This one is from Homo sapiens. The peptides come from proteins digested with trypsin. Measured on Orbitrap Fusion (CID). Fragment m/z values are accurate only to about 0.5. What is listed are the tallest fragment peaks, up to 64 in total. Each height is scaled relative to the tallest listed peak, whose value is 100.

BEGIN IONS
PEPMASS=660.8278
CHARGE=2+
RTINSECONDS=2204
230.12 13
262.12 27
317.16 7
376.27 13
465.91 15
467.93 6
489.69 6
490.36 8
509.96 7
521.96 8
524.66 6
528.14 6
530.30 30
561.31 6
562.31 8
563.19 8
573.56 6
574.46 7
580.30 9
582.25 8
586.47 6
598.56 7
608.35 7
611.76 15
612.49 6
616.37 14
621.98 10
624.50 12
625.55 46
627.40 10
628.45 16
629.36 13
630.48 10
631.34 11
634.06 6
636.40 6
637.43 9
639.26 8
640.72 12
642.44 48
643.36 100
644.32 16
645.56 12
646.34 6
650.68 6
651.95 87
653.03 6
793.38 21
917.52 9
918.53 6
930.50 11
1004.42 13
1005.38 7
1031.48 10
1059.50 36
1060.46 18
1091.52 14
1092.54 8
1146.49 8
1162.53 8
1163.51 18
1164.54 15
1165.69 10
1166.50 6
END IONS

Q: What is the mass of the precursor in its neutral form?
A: 1319.641 Da, calculated as (m/z − 1.00728) × 2.

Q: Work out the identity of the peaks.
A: {"262.12": "y2", "528.14": "y4", "917.52": "y8", "1004.42": "y9", "317.16": "b1", "608.35": "b4", "793.38": "b6", "930.50": "b7", "465.91": "b7++", "1059.50": "b8", "530.30": "b8++", "1146.49": "b9", "639.26": "y5-NH3", "376.27": "a2", "580.30": "a4", "1031.48": "a8", "651.95": "p-H2O++", "918.53": "y8 13C", "1005.38": "y9 13C", "1060.46": "b8 13C"}

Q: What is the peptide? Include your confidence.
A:
#1 [TMT6plex]-SSGFGQHESR (firm)

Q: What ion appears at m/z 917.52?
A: The peak at m/z 917.52 belongs to y8, i.e. the last 8 residues (GFGQHESR), charge 1+.

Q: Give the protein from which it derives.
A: Filaggrin-2 (FLG2, Q5D862), residues 528 to 537.

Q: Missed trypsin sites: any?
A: It has none.

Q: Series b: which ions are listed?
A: b1, b4, b6, b7, b8 and b9.